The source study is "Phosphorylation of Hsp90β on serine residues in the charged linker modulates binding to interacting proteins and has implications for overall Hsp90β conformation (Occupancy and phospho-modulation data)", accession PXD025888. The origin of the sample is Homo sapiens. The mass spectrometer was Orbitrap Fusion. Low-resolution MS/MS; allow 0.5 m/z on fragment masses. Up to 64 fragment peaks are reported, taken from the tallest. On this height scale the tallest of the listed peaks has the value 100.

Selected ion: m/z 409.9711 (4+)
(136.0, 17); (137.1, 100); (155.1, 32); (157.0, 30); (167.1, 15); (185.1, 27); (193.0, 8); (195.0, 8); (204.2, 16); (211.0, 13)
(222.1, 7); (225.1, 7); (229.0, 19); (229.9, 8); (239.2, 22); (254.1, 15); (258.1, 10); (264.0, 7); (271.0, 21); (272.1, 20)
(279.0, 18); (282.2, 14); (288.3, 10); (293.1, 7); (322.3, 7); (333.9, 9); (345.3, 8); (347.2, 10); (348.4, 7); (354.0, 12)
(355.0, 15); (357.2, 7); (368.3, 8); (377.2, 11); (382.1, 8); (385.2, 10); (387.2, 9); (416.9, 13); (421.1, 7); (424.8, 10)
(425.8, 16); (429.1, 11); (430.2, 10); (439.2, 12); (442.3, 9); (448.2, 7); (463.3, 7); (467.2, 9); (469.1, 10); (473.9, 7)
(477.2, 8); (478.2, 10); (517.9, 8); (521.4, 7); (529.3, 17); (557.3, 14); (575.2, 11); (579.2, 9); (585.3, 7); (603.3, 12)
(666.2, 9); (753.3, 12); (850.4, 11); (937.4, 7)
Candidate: K[Label:13C(6)15N(2)]IDTHPSPSHSSTVK[Label:13C(6)15N(2)] (99%)
Chemical formula: C57[13C]12H113N17[15N]4O24 | Matched intensity: 40% | Bond coverage: 10 of 14 | Source protein: THO complex subunit 2 (THOC2, Q8NI27) | Protein's organism: Homo sapiens | Measured neutral mass: 1635.855 Da | Stretches of unproven order: K1-I2, D3-H5, S12-T13
Ions assigned:
ion	m/z
y1-H2O	137.1
y1	155.1
y5	529.3
y8^2+	425.8
y2	254.1
b5	603.3
y7	753.3
y7^2+	377.2
a5	575.2
y8	850.4
b3-H2O	347.2
y9^2+	469.1
y6^2+	333.9
y6	666.2
y4	442.3
y10^2+	517.9
b9-H2O^2+	477.2
a2	222.1
b5-H2O	585.3
b4-H2O	448.2
y9	937.4
y13^3+	463.3